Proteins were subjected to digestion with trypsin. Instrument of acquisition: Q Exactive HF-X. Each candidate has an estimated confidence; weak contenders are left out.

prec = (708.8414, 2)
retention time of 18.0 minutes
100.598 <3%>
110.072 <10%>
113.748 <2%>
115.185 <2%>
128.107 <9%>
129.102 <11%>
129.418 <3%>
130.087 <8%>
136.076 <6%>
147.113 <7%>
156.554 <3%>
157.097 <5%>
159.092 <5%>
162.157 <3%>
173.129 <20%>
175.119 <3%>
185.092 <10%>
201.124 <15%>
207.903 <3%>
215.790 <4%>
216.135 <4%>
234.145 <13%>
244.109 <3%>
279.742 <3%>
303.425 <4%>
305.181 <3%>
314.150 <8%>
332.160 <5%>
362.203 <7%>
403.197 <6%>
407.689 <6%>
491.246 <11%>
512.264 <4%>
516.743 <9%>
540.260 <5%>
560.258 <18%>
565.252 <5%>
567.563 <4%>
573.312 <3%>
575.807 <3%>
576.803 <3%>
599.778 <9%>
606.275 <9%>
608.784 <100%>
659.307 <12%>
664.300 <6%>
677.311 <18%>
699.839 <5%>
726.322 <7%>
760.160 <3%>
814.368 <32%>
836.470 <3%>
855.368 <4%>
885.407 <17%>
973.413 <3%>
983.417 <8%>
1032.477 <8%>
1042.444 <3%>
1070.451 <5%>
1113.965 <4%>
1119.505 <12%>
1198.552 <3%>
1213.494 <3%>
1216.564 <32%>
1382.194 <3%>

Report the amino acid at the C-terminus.
Lysine, symbol K.

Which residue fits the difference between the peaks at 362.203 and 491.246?
With a residue mass of 129.043, glutamate (E) matches the gap of 129.043.

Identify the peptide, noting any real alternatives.
VTPSFAHADEGASK
Estimated probability: 0.99

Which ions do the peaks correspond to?
147.11  y1
234.15  y2
305.18  y3
362.20  y4
491.25  y5
606.28  y6
677.31  y7
814.37  y8
407.69  y8++
885.41  y9
1032.48  y10
516.74  y10++
1119.51  y11
560.26  y11++
1216.56  y12
608.78  y12++
659.31  y13++
201.12  b2
129.10  y1-H2O
130.09  y1-NH3
216.14  y2-H2O
1198.55  y12-H2O
599.78  y12-H2O++
173.13  a2
699.84  precursor-H2O++
157.10  int(PS-CO)
185.09  int(PS)
314.15  int(PSF-H2O)
332.16  int(PSF)
403.20  int(PSFA)
540.26  int(PSFAH)
110.07  immonium H

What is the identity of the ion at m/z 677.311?
The peak at m/z 677.311 belongs to y7, i.e. the last 7 residues (ADEGASK), charge 1+.